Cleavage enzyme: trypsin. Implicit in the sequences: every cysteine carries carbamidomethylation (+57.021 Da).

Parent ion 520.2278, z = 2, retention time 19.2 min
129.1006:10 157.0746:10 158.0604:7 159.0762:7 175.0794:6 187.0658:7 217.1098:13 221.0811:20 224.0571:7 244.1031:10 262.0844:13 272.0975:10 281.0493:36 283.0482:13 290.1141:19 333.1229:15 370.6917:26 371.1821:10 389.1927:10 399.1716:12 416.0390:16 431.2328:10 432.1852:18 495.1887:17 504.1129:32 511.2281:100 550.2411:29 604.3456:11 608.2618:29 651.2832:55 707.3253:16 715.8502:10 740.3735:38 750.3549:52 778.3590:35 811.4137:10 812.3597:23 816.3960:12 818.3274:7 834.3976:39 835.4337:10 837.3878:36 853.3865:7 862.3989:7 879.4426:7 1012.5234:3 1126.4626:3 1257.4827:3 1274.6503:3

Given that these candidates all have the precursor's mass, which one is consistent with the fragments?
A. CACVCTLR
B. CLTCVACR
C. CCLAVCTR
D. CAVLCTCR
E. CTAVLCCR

E fits best. The counts of b and y ions that match are 0 for A, 0 for B, 0 for C, 0 for D and 7 for E.

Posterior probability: 98%
Marked peaks:
b2: 262.0844
b3: 333.1229
b4: 432.1852
y3: 495.1887
p-H2O^2: 511.2281
y4: 608.2618
y5: 707.3253
y6: 778.3590
y7-NH3: 862.3989